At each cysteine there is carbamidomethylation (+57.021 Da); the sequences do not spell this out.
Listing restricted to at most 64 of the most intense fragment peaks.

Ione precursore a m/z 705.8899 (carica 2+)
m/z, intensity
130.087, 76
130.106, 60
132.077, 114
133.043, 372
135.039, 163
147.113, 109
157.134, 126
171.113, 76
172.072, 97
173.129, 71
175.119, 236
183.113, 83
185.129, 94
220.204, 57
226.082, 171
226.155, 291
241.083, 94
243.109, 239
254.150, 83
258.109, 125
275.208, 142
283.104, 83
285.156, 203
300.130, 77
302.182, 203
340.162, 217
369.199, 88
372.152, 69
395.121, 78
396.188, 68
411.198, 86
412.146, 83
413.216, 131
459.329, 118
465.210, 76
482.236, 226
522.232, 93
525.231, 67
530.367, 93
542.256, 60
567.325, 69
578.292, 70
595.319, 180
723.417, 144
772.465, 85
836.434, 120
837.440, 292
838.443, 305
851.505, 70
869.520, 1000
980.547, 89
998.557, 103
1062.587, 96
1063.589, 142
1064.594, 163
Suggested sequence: LGNQEPGGQAALKK
Posterior probability: 99%
Elemental formula: C60H103N19O20
Calculated mass: 1409.7627 Da
Error: +1.8 ppm
Share of listed intensity explained: 42%
Bond coverage: 9 of 13
Protein: Serpin family F member 2 (SERPINF2, A0A9L0TER8)
Protein positions: 116-129
Peak identities: 869.520 (y9); 243.109 (internal-GGQ); 482.236 (internal-PGGQAA); 340.162 (internal-PGGQ); 285.156 (b3); 275.208 (y2); 413.216 (b4); 459.329 (y4); 147.113 (y1); 998.557 (y10); 530.367 (y5); 980.547 (y10-H2O); 411.198 (internal-PGGQA); 772.465 (y8); 300.130 (internal-GNQ); 171.113 (b2); 130.087 (y1-NH3); 372.152 (internal-NQE); 396.188 (b4-NH3); 525.231 (b5-NH3); 542.256 (b5)

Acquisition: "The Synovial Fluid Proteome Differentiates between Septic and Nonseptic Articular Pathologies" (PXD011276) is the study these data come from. This one is from Equus caballus. The sample: material: synovial fluid; health: healthy; collection: post mortem, abattoir; extract: ProteoMiner low-abundance protein enrichment, on-bead tryptic digest. The proteins had been digested by trypsin. What were the spectra measured on? Q Exactive.